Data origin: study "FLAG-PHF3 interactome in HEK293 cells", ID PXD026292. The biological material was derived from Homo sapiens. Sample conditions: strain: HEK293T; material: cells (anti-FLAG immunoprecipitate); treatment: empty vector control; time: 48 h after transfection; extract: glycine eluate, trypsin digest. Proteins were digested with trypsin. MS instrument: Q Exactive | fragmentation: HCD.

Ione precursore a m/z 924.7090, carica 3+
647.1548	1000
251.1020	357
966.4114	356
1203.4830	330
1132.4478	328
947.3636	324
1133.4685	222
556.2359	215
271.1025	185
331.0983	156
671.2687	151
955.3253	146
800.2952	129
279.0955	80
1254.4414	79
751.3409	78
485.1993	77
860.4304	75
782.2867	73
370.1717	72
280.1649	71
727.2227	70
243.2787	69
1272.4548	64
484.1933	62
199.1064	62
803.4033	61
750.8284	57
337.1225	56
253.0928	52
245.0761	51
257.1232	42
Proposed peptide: DYEDGM[Oxidation]EVDTTPTVAGQFEDADVDH
Assignment confidence: firm, 99%
Calculated mass: 2771.1028 Da
Error: +0.8 ppm
Bond coverage: 13 of 24
Observed mass: 2771.105 Da
Labelled peaks:
647.1548	1000 = unknown
251.1020	357 = a2
966.4114	356 = unknown
1203.4830	330 = y11
1132.4478	328 = y10
947.3636	324 = y8
1133.4685	222 = unknown
556.2359	215 = y5
271.1025	185 = y2
331.0983	156 = unknown
671.2687	151 = y6
955.3253	146 = b8
800.2952	129 = y7
279.0955	80 = b2
1254.4414	79 = b11-H2O
751.3409	78 = unknown
485.1993	77 = y4
860.4304	75 = unknown
782.2867	73 = y7-H2O
370.1717	72 = y3
280.1649	71 = unknown
727.2227	70 = b6
243.2787	69 = unknown
1272.4548	64 = b11
484.1933	62 = unknown
199.1064	62 = int(TP)
803.4033	61 = unknown
750.8284	57 = y14++
337.1225	56 = unknown
253.0928	52 = y2-H2O
245.0761	51 = int(ED)
257.1232	42 = int(AGQ)